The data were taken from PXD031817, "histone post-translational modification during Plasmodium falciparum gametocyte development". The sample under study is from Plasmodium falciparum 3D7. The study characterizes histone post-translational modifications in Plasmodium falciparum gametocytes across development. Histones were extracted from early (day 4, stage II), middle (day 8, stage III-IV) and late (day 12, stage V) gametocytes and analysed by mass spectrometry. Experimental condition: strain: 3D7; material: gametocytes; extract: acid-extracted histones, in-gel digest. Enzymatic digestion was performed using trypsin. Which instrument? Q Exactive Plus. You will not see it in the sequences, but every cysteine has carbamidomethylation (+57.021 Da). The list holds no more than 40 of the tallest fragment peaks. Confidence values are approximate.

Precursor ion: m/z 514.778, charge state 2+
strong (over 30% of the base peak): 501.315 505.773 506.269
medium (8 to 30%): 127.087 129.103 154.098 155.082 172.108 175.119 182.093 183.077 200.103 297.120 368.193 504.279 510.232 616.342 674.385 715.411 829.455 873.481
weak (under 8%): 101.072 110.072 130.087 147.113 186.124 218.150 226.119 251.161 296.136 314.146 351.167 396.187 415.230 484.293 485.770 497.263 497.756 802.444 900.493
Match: QANVDPTKR
How sure: very high, 99%
PTMs: none
Theoretical neutral mass: 1027.5411 Da
Intensity explained: 67%
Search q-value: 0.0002
Protein match: 40S ribosomal protein S18, putative (PF3D7_1126200, Q8IIA2)
Residues: 49-57
Measured neutral mass: 1027.541 Da
Order taken from the database: P6-K8
Fragment annotation:
- a1, 101.072
- a2, 172.108
- y1, 175.119
- b2-18, 182.093
- b2-17, 183.077
- b2, 200.103
- y4(2+), 251.161
- b3-18, 296.136
- b3-17, 297.120
- b3, 314.146
- b4-17, 396.187
- y7(2+), 415.230
- y4-17, 484.293
- y4, 501.315
- precursor-18(2+), 505.773
- precursor-17(2+), 506.269
- b5-18, 510.232
- y5, 616.342
- y6, 715.411
- y7, 829.455
- y8, 900.493